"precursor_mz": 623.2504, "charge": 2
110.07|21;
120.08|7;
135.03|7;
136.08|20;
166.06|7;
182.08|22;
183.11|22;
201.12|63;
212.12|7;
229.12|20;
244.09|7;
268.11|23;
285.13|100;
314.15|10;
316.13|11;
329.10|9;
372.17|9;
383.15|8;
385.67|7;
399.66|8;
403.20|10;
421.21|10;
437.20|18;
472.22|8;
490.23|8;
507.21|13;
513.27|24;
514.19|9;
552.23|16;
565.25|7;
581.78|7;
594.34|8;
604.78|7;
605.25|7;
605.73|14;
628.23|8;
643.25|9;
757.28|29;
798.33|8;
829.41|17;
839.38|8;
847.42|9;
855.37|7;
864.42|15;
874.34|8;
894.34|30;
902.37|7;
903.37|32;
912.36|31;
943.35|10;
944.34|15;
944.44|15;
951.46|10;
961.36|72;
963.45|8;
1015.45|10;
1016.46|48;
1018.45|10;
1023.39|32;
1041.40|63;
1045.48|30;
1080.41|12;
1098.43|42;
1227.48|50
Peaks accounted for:
874.34 y7+
961.36 y8+
1098.43 y9+
285.13 b2+
372.17 b3+
798.33 b7+
399.66 b7++
912.36 b8+
1041.40 b9+
316.13 y2-H2O+
943.35 y8-H2O+
944.34 y8-NH3+
1080.41 y9-H2O+
643.25 b6-H2O+
1023.39 b9-H2O+
244.09 NE internal
110.07 imm(H)
120.08 imm(F)
Shortlist:
1. FHSDSSHNEW (prob. 0.99)
Mods: none
Theoretical neutral mass: 1244.4847 Da
Error: +1.3 ppm
Bond coverage: 6 of 9
Protein match: Zinc finger ZZ-type and EF-hand domain-containing protein 1 (ZZEF1, O43149)
Protein positions: 1175-1184
Protein's organism: Homo sapiens
Observed mass: 1244.486 Da

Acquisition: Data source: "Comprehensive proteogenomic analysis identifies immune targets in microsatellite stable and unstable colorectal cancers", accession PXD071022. The biological material was derived from Homo sapiens. Experimental condition: material: primary tumor tissue (colon); clinical group: colorectal adenocarcinoma; extract: HLA class I peptides (W6/32 immunoprecipitation). The peptides were not produced by a protease digestion step. Measurements were performed with Orbitrap Ascend as the instrument.